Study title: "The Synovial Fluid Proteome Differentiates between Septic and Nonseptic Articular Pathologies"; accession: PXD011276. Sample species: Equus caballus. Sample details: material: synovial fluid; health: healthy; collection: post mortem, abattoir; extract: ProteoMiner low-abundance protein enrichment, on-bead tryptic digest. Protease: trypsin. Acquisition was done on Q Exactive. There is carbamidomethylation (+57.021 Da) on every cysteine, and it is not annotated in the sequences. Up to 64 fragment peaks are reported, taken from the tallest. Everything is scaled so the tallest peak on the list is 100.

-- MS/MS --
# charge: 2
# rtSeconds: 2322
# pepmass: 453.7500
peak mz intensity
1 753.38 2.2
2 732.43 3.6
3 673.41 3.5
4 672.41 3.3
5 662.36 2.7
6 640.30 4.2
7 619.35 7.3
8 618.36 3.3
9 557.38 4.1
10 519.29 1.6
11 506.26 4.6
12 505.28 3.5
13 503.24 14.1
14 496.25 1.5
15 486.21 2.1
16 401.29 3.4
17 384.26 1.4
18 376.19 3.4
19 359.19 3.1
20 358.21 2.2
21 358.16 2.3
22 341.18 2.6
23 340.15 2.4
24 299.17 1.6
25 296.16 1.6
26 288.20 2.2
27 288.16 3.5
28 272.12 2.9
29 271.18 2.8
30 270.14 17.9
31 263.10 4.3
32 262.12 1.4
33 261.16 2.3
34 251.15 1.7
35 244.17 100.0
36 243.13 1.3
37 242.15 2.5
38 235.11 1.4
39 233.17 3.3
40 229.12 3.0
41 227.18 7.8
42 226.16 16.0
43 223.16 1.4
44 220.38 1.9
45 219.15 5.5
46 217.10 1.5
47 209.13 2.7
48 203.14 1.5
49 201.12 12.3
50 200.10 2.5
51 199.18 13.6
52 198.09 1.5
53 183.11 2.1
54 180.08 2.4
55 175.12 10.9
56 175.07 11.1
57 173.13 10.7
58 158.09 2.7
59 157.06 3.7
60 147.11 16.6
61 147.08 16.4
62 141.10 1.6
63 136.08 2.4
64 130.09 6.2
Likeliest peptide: SSLLFN(+0.98)PK (98%)
Formula: C42H67N9O13 | Error: -0.4 ppm | Matched intensity: 71% | Cleavages seen: 6 of 7 | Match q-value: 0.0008 | Protein match: Clusterin (CLU, Q29482) | Location: 215-222 | Precursor neutral mass: 905.485 Da
Fragment ions: 130.09: y1-NH3, 147.08: a2, 147.11: y1, 157.06: b2-H2O, 173.13: internal SL-CO, 175.07: b2, 183.11: internal SL-H2O, 199.18: internal LL-CO, 201.12: internal SL, 226.16: y2-H2O, 227.18: internal LL, 233.17: internal LF-CO, 235.11: internal FN(+0.98)-CO, 244.17: y2, 261.16: internal LF, 263.10: internal FN(+0.98), 270.14: b3-H2O, 288.16: b3, 341.18: y3-H2O, 358.21: y6-NH3^2+, 359.19: y3, 376.19: internal LFN(+0.98), 506.26: y4, 619.35: y5, 732.43: y6